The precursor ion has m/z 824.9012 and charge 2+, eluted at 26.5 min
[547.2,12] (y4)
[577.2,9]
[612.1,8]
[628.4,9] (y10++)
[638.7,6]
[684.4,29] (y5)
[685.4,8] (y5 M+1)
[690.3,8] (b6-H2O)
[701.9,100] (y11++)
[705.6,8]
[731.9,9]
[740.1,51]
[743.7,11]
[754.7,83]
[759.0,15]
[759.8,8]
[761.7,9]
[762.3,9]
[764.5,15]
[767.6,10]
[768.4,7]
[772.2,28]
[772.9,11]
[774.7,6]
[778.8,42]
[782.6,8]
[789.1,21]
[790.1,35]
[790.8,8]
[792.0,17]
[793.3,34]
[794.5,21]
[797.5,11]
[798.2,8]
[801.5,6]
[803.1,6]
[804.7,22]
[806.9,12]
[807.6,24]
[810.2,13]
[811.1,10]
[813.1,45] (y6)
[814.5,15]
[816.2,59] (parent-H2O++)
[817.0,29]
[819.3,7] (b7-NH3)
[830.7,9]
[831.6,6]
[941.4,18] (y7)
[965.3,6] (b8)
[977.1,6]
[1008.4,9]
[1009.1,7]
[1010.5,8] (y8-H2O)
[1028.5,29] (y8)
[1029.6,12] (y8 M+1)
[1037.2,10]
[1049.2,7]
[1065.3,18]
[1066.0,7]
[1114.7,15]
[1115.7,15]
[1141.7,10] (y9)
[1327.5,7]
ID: MDFNLSKEHQMLR (secure)
Calculated monoisotopic mass: 1647.7861 Da | Source protein: Acyl-CoA dehydrogenase (B2M23_01180, A0AAC9W1U1)

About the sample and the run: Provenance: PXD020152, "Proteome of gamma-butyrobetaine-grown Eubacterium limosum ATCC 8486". Species: Eubacterium limosum. Sample details: strain: ATCC 8486; genome: CP019962.1; material: cells; treatment: gamma-butyrobetaine as growth substrate; dose: 50 mM; medium: defined anaerobic low salt medium. Digestion was done with trypsin. The data come from Orbitrap Fusion. Fragment tolerance: 0.5 m/z.